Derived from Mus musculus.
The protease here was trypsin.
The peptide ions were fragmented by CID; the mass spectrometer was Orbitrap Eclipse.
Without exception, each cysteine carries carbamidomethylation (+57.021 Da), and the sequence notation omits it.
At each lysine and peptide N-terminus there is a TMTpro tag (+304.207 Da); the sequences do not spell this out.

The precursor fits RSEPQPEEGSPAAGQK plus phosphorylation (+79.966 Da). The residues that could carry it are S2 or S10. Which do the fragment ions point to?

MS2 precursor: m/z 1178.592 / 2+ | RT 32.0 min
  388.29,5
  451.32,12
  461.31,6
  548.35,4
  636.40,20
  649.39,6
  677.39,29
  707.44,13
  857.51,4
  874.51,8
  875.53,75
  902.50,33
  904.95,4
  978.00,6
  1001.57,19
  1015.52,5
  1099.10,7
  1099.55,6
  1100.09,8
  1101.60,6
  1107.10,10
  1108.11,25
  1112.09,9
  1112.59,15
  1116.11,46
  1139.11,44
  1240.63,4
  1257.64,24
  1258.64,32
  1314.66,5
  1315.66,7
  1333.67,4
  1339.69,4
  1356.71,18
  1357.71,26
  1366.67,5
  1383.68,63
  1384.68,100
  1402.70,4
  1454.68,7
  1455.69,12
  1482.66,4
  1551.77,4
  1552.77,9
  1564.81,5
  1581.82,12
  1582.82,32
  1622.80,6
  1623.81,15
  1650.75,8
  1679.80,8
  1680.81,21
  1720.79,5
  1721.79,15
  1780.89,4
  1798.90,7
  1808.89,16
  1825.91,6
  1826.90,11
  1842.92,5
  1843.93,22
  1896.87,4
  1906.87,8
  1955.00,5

The peptide is RSEPQPEEGS[+79.9663]PAAGQK, with the modification on S10. Fits S10, not S2: b3 at 677.39, b5 at 902.50 and b8 at 1257.64.

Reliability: 0.99
Peaks accounted for: y1 at 451.32, b1 at 461.31, b2 at 548.35, y3 at 636.40, a3 at 649.39, b3 at 677.39, y4 at 707.44, a5 at 874.51, y6 at 875.53, b5 at 902.50, y8-H3PO4 at 1001.57, y8 at 1099.55, b8 at 1257.64, b8 isotope at 1258.64, b9 at 1314.66, b9 isotope at 1315.66, y11-H3PO4 at 1356.71, y11-H3PO4 isotope at 1357.71, b10-H3PO4 at 1383.68, b10-H3PO4 isotope at 1384.68, y11 at 1454.68, y11 isotope at 1455.69, b12-H3PO4 at 1551.77, y13-H3PO4 at 1581.82, b13-H3PO4 at 1622.80, y13 at 1679.80, b13 at 1720.79